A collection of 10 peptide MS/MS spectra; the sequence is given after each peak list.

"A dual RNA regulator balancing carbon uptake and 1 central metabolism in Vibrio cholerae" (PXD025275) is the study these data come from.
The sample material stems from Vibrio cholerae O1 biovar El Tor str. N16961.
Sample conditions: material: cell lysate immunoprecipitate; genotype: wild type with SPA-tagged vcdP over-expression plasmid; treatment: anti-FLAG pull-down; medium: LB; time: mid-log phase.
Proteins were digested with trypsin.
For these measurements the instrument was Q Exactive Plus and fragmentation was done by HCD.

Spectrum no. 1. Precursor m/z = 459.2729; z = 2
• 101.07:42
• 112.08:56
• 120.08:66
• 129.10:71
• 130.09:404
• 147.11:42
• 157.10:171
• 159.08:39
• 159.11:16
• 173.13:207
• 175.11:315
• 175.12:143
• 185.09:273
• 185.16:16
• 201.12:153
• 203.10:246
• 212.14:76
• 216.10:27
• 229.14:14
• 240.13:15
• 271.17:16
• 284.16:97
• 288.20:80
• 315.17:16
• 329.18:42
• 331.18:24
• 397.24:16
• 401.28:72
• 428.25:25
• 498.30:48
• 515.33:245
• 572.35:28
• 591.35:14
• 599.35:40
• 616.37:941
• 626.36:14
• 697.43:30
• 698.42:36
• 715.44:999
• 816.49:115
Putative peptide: TTVTNLLR [99%]
Modifications: none | Error: -3.2 ppm | Cleavages seen: 7 of 7 | From protein: Probable chromosome-partitioning protein ParB (parB, Q9KNG7) | Precursor neutral mass: 916.531 Da | Residues whose order the peaks leave open: none
Peak identities: y1 175.12, y2 288.20, y3 401.28, y4 515.33, y5 616.37, y6 715.44, y7 816.49, b2 203.10, y2-NH3 271.17, y4-NH3 498.30, y5-NH3 599.35, y6-H2O 697.43, y6-NH3 698.42, b2-H2O 185.09, b3-H2O 284.16, a2 175.11, int TV-CO 173.13, int TV 201.12, int TN 216.10, int VTN 315.17, int TNL 329.18

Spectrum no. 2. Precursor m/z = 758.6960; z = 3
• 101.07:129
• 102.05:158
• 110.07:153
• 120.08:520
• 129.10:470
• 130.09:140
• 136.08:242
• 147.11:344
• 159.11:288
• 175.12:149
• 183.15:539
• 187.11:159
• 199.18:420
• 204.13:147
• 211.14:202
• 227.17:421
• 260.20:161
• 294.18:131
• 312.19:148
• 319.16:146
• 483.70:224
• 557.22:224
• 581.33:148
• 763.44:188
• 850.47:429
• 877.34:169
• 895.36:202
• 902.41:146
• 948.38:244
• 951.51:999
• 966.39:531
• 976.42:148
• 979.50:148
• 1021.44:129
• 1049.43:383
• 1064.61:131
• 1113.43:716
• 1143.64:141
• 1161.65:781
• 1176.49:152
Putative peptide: EM(+15.99)FRGEEAM(+15.99)PLTSGEFAVLK [90%]
Modifications: oxidation on M2 and oxidation on M9 | Error: -2.0 ppm | Cleavages seen: 8 of 19 | From protein: DNA-binding dual transcriptional regulator OmpR (VC_2714, Q9KNL8) | Precursor neutral mass: 2273.066 Da | Residues whose order the peaks leave open: E1-E7, P10-L11, G14-V18
Peak identities: y1 147.11, y2 260.20, y7 763.44, y8 850.47, y9 951.51, y11 1161.65, y11 2+ 581.33, b7 895.36, b8 966.39, b8 2+ 483.70, b9 1113.43, b9 2+ 557.22, y1-H2O 129.10, y1-NH3 130.09, y11-H2O 1143.64, b7-H2O 877.34, b8-H2O 948.38, b9-CH4SO 1049.43, a1 102.05, int PL-CO 183.15, int PL 211.14, int PLT-H2O 294.18, int PLT 312.19, imm F 120.08

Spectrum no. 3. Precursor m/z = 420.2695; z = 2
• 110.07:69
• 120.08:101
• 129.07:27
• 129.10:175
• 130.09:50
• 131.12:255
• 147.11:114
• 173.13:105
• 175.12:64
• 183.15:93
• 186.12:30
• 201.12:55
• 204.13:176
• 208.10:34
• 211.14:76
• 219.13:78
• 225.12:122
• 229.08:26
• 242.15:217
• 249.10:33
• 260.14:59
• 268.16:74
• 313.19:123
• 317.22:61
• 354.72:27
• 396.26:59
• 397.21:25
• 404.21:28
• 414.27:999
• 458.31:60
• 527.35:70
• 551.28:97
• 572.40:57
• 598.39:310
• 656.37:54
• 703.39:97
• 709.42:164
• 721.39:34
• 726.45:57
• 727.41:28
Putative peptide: LQAIPLGK [99%]
Modifications: none | Error: -3.8 ppm | Cleavages seen: 7 of 7 | From protein: ABC transporter, ATP-binding protein (VC_A1101, Q9KKK3) | Precursor neutral mass: 838.524 Da | Residues whose order the peaks leave open: none
Peak identities: y1 147.11, y2 204.13, y3 317.22, y4 414.27, y5 527.35, y6 598.39, y7 726.45, b2 242.15, b3 313.19, y1-H2O 129.10, y1-NH3 130.09, y2-H2O 186.12, y4-H2O 396.26, y7-NH3 709.42, b2-NH3 225.12, int IP-CO 183.15, int IP 211.14, int PLG 268.16

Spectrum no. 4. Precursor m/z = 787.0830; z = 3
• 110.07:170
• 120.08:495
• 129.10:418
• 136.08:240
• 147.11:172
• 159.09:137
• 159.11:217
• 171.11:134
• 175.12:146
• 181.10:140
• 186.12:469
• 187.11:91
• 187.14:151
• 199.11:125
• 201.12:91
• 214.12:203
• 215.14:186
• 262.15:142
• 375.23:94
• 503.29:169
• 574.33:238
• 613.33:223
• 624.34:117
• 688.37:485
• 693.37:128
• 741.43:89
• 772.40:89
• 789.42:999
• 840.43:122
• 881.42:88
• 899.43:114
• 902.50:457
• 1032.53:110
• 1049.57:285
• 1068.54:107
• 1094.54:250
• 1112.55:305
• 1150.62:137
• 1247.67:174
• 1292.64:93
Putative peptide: NVTQLHFGGGTPTFLTNAQISR [90%]
Modifications: none | Error: +8.1 ppm | Cleavages seen: 14 of 21 | From protein: Coproporphyrinogen-III oxidase (VC_0116, Q9KVM5) | Precursor neutral mass: 2358.227 Da | Residues whose order the peaks leave open: N1-V2, T3-H6, G8-T11
Peak identities: y1 175.12, y2 262.15, y3 375.23, y4 503.29, y5 574.33, y6 688.37, y7 789.42, y8 902.50, y9 1049.57, y10 1150.62, y11 1247.67, y11 2+ 624.34, b2 214.12, b6 693.37, b7 840.43, b11 1112.55, y7-NH3 772.40, b11-H2O 1094.54, b13-H2O 1292.64, a2 186.12, int TP-CO 171.11, int TP-H2O 181.10, int LT-CO 187.14, int TP 199.11, int VT 201.12, int LT 215.14, imm H 110.07, imm F 120.08

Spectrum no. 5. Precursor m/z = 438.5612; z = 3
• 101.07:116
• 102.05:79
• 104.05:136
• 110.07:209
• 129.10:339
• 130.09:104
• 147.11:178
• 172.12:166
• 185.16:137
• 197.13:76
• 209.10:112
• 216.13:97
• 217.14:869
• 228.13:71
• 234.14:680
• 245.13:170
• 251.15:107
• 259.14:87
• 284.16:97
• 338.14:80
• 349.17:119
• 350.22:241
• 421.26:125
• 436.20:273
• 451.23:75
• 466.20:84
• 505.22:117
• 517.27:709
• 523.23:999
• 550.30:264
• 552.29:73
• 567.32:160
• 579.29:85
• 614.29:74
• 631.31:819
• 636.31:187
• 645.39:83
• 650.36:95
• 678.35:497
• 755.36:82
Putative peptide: VLHAEQISSDSK [99%]
Modifications: none | Error: -0.4 ppm | Cleavages seen: 9 of 11 | From protein: DNA polymerase III subunit gamma/tau (dnaX, Q9KT51) | Precursor neutral mass: 1312.662 Da | Residues whose order the peaks leave open: V1-H3
Peak identities: y1 147.11, y2 234.14, y3 349.17, y4 436.20, y5 523.23, y6 636.31, b3 350.22, b4 421.26, b5 550.30, b6 678.35, y1-H2O 129.10, y1-NH3 130.09, y2-H2O 216.13, y5-H2O 505.22, a2 185.16, a6 650.36, int HA 209.10, int LH 251.15, int HAE 338.14, int LHAE 451.23, int HAEQ 466.20, imm Q 101.07, imm E 102.05, imm H 110.07

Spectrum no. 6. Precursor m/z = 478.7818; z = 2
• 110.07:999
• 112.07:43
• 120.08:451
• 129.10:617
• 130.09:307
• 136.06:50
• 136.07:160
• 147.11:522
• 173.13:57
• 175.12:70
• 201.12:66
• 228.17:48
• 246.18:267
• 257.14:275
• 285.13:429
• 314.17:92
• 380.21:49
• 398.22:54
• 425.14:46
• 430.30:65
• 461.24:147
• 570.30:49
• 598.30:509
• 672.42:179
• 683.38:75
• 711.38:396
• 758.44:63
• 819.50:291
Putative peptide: HFIEAIVK [99%]
Modifications: none | Error: -0.1 ppm | Cleavages seen: 7 of 7 | From protein: Trigger factor (tig, Q9KQS5) | Precursor neutral mass: 955.549 Da | Residues whose order the peaks leave open: none
Peak identities: y1 147.11, y2 246.18, y4 430.30, y6 672.42, y7 819.50, b2 285.13, b3 398.22, b5 598.30, b6 711.38, y1-H2O 129.10, y1-NH3 130.09, y2-H2O 228.17, b3-H2O 380.21, a2 257.14, a5 570.30, a6 683.38, int IEA 314.17, int FIEA 461.24, imm H 110.07, imm F 120.08

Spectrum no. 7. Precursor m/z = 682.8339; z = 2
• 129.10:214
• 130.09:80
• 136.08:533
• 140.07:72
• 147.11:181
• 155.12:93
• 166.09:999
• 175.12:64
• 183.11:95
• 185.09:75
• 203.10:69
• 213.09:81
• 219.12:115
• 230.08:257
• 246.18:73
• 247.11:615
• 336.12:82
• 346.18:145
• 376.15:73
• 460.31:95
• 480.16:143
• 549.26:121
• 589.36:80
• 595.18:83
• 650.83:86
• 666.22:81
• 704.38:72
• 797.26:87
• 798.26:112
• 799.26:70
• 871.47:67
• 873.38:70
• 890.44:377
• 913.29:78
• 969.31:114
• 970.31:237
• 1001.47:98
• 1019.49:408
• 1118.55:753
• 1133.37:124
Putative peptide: VM(+15.99)VEGEDETLVK [99%]
Modifications: oxidation on M2 | Error: -0.6 ppm | Cleavages seen: 8 of 11 | From protein: Phosphoglucosamine mutase (glmM, Q9KU84) | Precursor neutral mass: 1363.653 Da | Residues whose order the peaks leave open: V1-M2, G5-E6, T9-L10
Peak identities: y1 147.11, y2 246.18, y4 460.31, y5 589.36, y6 704.38, y8 890.44, y9 1019.49, y10 1118.55, b2 247.11, b3 346.18, y1-H2O 129.10, y1-NH3 130.09, y9-H2O 1001.47, b2-CH4SO 183.11, a2 219.12, prec-CH4SO 2+ 650.83, int M(+15.99)VE 376.15

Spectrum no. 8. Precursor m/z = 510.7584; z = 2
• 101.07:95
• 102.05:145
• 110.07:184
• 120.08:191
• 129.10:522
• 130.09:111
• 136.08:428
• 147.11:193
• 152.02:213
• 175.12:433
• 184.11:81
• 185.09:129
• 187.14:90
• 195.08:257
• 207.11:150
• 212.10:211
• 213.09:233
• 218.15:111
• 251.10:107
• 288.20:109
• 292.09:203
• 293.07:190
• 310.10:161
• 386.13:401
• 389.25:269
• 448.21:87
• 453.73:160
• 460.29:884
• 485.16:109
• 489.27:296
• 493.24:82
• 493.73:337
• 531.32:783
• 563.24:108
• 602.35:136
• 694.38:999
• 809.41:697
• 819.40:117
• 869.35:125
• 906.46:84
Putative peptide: NPDYAATLR [99%]
Modifications: none | Error: -1.3 ppm | Cleavages seen: 8 of 8 | From protein: Glutathione hydrolase proenzyme (VC_0194, Q9KVF2) | Precursor neutral mass: 1019.502 Da | Residues whose order the peaks leave open: none
Peak identities: y1 175.12, y2 288.20, y3 389.25, y4 460.29, y5 531.32, y6 694.38, y7 809.41, y8 906.46, y8 2+ 453.73, b2 212.10, b2-NH3 195.08, b3-NH3 310.10, a2 184.11, int PD-CO 185.09, int PD 213.09, imm Y 136.08

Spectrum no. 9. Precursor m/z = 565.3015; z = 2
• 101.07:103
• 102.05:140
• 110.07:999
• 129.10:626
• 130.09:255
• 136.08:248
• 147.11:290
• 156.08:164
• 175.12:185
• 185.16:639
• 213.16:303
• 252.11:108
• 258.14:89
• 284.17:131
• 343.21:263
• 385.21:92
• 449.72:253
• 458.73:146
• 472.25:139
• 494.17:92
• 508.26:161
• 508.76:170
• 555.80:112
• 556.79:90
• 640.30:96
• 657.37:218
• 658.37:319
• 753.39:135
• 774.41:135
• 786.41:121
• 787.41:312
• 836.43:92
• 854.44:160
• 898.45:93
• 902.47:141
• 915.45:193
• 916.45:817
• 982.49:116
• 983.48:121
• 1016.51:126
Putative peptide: INQNLREDK [90%]
Modifications: none | Error: -0.3 ppm | Cleavages seen: 4 of 8 | From protein: Protease, insulinase family/protease, insulinase family (VC_0554, Q9KUG7) | Precursor neutral mass: 1128.588 Da | Residues whose order the peaks leave open: N4-D8
Peak identities: y1 147.11, y6 774.41, y7 902.47, y8 1016.51, y8 2+ 508.76, b8 983.48, y1-H2O 129.10, y1-NH3 130.09, prec-NH3 2+ 556.79, imm Q 101.07, imm E 102.05

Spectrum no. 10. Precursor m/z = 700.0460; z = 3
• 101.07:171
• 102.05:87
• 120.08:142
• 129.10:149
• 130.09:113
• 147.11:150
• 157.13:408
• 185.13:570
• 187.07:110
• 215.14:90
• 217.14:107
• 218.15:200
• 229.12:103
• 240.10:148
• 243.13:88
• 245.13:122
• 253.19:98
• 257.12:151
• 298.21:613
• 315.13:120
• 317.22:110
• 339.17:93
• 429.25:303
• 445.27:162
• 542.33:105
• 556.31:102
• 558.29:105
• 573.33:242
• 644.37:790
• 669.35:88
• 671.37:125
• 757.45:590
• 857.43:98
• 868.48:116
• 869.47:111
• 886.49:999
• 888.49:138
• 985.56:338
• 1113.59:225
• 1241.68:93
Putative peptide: ALLMLEGEQQVEIAQQVAK [99%]
Modifications: none | Error: +1.0 ppm | Cleavages seen: 15 of 18 | From protein: Probable chromosome-partitioning protein ParB (parB, Q9KNG7) | Precursor neutral mass: 2097.116 Da | Residues whose order the peaks leave open: A1-L2, G7-E8
Peak identities: y1 147.11, y2 218.15, y3 317.22, y4 445.27, y5 573.33, y6 644.37, y7 757.45, y8 886.49, y9 985.56, y11 1241.68, b2 185.13, b3 298.21, b4 429.25, b5 542.33, b6 671.37, b8 857.43, y1-H2O 129.10, y1-NH3 130.09, y5-NH3 556.31, y8-H2O 868.48, y8-NH3 869.47, a2 157.13, int EG 187.07, int LE-CO 215.14, int LM-CO 217.14, int VE 229.12, int LE 243.13, int LM 245.13, int QQ 257.12, int GEQ 315.13, imm Q 101.07, imm E 102.05